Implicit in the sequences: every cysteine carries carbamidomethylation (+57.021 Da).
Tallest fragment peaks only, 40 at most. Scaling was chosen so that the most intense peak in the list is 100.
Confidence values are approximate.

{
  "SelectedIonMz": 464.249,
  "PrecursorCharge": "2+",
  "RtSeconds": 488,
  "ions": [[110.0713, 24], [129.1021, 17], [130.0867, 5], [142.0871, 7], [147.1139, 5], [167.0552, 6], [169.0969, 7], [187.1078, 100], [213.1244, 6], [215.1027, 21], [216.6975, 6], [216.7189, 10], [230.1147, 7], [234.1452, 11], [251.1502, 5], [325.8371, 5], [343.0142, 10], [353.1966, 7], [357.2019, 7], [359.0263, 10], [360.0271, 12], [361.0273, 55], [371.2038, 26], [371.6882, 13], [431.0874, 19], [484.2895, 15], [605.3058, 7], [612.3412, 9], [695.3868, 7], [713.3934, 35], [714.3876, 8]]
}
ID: DVTQIHSK (confidence 99%)
Monoisotopic mass: 926.4821 Da
Protein: 40S ribosomal protein S17 (H312_00843, A0A059F393)
Position in protein: 37-44
Protein's organism: Anncaliia algerae
Measured neutral mass: 926.483 Da
Stretches of unproven order: D1-V2
Annotation:
m/z 110.0713: Imm-H
m/z 129.1021: y1-H2O+
m/z 130.0867: y1-NH3+
m/z 147.1139: y1+
m/z 187.1078: a2+
m/z 215.1027: b2+
m/z 230.1147: int. TQ
m/z 234.1452: y2+
m/z 251.1502: int. IH
m/z 353.1966: y3-H2O+
m/z 357.2019: y6++
m/z 371.2038: y3+
m/z 484.2895: y4+
m/z 612.3412: y5+
m/z 695.3868: y6-H2O+
m/z 713.3934: y6+

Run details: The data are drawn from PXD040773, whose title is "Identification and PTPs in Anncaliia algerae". Biological source: Anncaliia algerae. Experimental condition: material: purified polar tubes from germinated spores; extract: total extract: 2.5% SDS with 100 mM DTT. Protein cleavage by trypsin. Spectra were acquired by HCD fragmentation; the instrument was Q Exactive HF.